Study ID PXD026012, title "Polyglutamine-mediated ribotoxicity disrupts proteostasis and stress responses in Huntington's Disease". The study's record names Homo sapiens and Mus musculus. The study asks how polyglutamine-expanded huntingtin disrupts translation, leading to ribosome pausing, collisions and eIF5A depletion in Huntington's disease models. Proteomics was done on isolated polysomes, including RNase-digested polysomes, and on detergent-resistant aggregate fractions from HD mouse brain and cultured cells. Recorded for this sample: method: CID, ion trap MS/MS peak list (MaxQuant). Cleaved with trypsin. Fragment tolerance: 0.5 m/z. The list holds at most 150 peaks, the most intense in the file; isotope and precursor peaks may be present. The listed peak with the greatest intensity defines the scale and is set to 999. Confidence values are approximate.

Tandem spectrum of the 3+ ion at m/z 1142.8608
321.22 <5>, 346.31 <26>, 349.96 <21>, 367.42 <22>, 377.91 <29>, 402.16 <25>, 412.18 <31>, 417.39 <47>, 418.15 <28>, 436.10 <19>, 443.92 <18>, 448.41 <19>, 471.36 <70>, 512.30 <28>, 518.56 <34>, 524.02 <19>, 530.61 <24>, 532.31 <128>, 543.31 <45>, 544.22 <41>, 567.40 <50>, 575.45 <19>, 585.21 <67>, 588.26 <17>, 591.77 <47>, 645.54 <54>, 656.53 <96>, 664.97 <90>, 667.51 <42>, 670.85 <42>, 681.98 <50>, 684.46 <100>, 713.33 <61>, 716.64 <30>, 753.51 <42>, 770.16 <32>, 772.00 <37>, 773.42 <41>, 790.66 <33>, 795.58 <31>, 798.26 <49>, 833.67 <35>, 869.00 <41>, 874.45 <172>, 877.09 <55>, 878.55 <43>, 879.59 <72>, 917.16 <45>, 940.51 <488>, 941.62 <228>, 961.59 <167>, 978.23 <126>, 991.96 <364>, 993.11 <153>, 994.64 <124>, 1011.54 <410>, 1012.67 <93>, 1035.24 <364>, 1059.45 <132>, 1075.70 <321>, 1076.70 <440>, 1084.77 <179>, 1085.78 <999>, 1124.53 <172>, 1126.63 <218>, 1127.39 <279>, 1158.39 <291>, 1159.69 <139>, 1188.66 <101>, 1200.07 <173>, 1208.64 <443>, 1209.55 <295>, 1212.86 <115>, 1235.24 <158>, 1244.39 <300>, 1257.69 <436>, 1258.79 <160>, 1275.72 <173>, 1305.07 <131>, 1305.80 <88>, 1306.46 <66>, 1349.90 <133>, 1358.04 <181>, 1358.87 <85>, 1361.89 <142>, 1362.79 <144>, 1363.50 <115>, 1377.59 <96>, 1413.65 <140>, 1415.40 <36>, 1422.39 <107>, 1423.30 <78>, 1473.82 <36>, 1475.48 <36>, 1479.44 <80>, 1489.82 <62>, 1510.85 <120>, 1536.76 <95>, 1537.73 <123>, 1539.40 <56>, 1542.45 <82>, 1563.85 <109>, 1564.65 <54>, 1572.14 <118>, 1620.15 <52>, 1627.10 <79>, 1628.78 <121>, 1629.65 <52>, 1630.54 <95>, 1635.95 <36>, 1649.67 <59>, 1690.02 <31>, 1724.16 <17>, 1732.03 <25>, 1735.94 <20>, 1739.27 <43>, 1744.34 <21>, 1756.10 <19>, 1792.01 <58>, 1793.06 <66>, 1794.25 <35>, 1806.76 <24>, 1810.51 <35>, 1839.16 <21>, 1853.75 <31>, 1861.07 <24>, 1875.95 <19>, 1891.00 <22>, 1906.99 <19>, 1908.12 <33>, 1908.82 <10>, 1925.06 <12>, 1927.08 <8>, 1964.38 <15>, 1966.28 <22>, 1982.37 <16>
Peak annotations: 346.31 y3 +GNR | 417.39 y4 +A | 532.31 y5 +D | 874.45 y8 +DNL | 961.59 y9 +S | 1075.70 y10 +N | 1188.66 y11 +L | 1275.72 y12 +S | 1362.79 y13 +S | 681.98 y13++ | 1035.24 y20++ | 1085.78 y21++ +T | 1208.64 y23++ +FV | 1244.39 y24++ +A | 1358.04 y26++ +NL | 1422.39 y27++ +E | 1572.14 y30++ +ADL | 471.36 b4 | 713.33 b6 +LE | 940.51 b8 +NL | 1011.54 b9 +A | 1257.69 b11 +FV | 1473.82 b13 +TD | 1792.01 b16 +GNF | 1906.99 b17 +D | 1076.70 b20++ +SAS | 1235.24 y24-H2O++ | 567.40 b5-NH3 | 941.62 b8 isotope | 1012.67 b9 isotope | 1258.79 b11 isotope | 1793.06 b16 isotope
Best match: [Carbamyl]-QLADLENLAFVTDGNFDSASSLNSDNLDAGNR
Match probability: 0.90
Elemental formula: C142H220N42O57
Calculated monoisotopic mass: 3425.5607 Da
Explained intensity: 48%
Protein: tRNA (guanine(27)-N(2))-dimethyltransferase (TRMT1L, Q7Z2T5)
Location: 87-118
Residues the ladder does not order: Q1-L2, A3-D4, N7-L8, F10-V11, G14-F16, S18-A19, D25-L27, G30-R32